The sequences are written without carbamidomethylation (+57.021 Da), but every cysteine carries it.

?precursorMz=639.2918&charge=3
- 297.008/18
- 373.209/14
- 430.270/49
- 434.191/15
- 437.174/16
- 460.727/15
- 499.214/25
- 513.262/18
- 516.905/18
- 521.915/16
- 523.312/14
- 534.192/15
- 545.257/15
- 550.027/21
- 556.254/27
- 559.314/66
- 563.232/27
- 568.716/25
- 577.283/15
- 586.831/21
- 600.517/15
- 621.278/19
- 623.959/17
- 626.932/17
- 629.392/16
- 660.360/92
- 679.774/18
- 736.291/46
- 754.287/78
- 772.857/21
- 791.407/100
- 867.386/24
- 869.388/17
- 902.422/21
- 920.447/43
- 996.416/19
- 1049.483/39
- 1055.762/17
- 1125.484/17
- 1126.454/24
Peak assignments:
430.270: y(4)
434.191: b(8)++
437.174: b(4)-H2O
460.727: y(8)++
556.254: PSLEE internal
559.314: y(5)
563.232: b(10)++
660.360: y(6)
736.291: b(7)-H2O
754.287: b(7)
772.857: y(14)-H2O++
791.407: y(7)
867.386: b(8)
902.422: y(8)-H2O
920.447: y(8)
996.416: b(9)
1049.483: y(9)
1125.484: b(10)
Top hit: DHTTDPSLEEMTEAALR
Confidence: 90%
Close rivals: none
PTMs: none
Formula: C78H126N22O32S
Cleavages seen: 7 of 16
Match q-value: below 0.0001
Measured neutral mass: 1914.854 Da
Order not shown by the fragments: D1-S7, A14-R17

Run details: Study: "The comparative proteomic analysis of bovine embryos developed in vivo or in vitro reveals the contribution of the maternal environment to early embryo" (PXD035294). The biological source of the sample is Bos taurus. The sample was digested using trypsin. The peptides were measured on timsTOF.